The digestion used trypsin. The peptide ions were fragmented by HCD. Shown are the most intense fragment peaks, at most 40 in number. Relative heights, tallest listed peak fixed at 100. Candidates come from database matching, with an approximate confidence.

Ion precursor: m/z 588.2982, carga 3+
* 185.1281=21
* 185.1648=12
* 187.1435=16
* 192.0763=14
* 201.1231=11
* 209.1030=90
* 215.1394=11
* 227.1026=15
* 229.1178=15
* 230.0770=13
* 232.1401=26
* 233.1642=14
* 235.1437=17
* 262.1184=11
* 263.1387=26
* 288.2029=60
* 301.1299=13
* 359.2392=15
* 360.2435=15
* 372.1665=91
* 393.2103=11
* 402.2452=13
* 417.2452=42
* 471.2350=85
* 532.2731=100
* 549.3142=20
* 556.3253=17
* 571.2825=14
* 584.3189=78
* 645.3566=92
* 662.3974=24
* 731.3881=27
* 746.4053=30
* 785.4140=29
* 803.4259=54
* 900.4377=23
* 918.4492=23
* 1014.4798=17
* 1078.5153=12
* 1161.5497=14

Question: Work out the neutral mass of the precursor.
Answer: Taking the proton mass 1.00728 off the m/z and then multiplying by 3 gives 1761.873 Da.

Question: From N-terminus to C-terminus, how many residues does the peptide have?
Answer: Peptide length = 15 residues.

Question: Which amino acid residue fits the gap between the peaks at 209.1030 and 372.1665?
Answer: A gap of 163.0635 fits tyrosine (Y), residue mass 163.0633.

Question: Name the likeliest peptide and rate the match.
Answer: AHYVIFNDGTLDELR
Match probability: 99%
Lower-ranked matches: none in contention

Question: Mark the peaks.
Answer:
y2	288.2029
y3	417.2452
y4	532.2731
y5	645.3566
y6	746.4053
y7	803.4259
y8	918.4492
b2	209.1030
b3	372.1665
b4	471.2350
b5	584.3189
b6	731.3881
y7-H2O	785.4140
y7-H2O++	393.2103
y8-H2O	900.4377
y9-H2O	1014.4798
y10-H2O	1161.5497
a5	556.3253
internal TL-CO	187.1435
internal LD-CO	201.1231
internal TL	215.1394
internal LD	229.1178
internal ND	230.0770
internal YV-CO	235.1437
internal FN	262.1184
internal YV	263.1387
internal HY	301.1299

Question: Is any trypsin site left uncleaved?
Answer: Missed sites: 0.

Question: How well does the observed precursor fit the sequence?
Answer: The calculated m/z equals 588.2968; accordingly, the error equals +2.4 ppm.